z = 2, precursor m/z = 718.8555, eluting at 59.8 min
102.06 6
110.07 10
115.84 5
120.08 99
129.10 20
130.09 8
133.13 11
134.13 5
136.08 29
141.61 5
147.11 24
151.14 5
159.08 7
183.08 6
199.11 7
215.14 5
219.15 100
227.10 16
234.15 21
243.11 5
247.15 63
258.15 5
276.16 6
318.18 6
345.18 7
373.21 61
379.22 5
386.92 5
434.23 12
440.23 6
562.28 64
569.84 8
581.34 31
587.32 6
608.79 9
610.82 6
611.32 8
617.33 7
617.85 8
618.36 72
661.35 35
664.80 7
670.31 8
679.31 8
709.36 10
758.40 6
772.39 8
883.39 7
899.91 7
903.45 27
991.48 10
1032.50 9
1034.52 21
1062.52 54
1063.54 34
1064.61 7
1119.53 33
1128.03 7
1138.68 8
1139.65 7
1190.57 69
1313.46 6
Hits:
1) FVASENQVGAAESK, probability 0.99
Calculated monoisotopic mass: 1435.6943 Da
Error: +1.5 ppm
Protein match: NEDD4-binding protein 2 (N4BP2, Q86UW6)
Species: Homo sapiens
Measured neutral mass: 1435.696 Da
Residues whose order the peaks leave open: F1-V2, N6-Q7, G9-A10, A11-E12
Explained peaks:
147.11  y1 +K
234.15  y2 +S
434.23  y4 +AE
562.28  y6 +GA
661.35  y7 +V
903.45  y9 +NQ
1032.50  y10 +E
1119.53  y11 +S
1190.57  y12 +A
247.15  b2 +FV
318.18  b3 +A
129.10  y1-18
130.09  y1-17
345.18  y3-18
772.39  y8-17
219.15  a2
159.08  internal-AS
243.11  internal-NQ
258.15  internal-VAS
102.06  imm. E
120.08  imm. F

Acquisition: Taxonomy: Homo sapiens. Sample conditions: material: cultured cells; method: SILAC triplex (light, medium, heavy), Q Exactive HCD DDA; mixed cell types: embryonic stem cells, embryonic stem cell-derived MSC, bone marrow-derived MSC; extract: chromatin-bound protein fraction; fraction: 2. Acquired with HCD fragmentation.